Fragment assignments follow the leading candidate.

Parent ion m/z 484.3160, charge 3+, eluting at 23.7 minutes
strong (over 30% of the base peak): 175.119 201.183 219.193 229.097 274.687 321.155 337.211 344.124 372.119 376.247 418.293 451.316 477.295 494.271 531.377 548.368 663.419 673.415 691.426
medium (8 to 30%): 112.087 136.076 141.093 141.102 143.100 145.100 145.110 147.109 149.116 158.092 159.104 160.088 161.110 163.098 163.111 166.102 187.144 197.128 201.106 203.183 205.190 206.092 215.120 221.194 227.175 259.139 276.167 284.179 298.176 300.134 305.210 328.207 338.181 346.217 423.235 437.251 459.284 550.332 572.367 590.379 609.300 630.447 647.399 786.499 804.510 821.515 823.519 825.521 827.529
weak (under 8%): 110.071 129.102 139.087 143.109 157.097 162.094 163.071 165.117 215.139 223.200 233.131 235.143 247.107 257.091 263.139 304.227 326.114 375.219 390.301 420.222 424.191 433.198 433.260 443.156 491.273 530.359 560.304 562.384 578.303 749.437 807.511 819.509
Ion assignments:
| m/z | ion |
|---|---|
| 274.687 | y2^2 |
| 305.210 | cleaved tag |
| 376.247 | b1 |
| 451.316 | y1 |
| 459.284 | b2-18 |
| 477.295 | b2 |
| 530.359 | y2-18 |
| 548.368 | y2 |
| 562.384 | a3 |
| 572.367 | b3-18 |
| 590.379 | b3 |
| 673.415 | b4-18 |
| 691.426 | b4 |
| 786.499 | b5-18 |
| 804.510 | b5 |
Peptide candidates:
1. (+304.21)-ATITLVPK(+304.21)	0.90
Formula: C53[13C]14H119N15[15N]2O17
Calculated mass: 1449.9380 Da
Mass error: -8.2 ppm
Share of listed intensity explained: 29%
Bond coverage: 7 of 7
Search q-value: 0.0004
From protein: Trigger factor (tig, B0JL93)
Residues: 426-433
Neutral mass: 1449.926 Da
Residues the ladder does not order: none

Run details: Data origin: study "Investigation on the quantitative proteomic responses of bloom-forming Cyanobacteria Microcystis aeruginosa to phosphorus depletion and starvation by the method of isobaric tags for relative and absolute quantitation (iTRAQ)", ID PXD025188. The sample material stems from Microcystis aeruginosa. Experimental condition: strain: FACHB-905; material: cells; medium: BG-11 with varied phosphorus; time: 7 days; mixed conditions: phosphorus 5.4 mg/L (2 replicates), 0.054 mg/L (3 replicates), 0 mg/L (3 replicates); fraction: SCX fraction 5. Protease used: trypsin. Acquired on Q Exactive HF with HCD.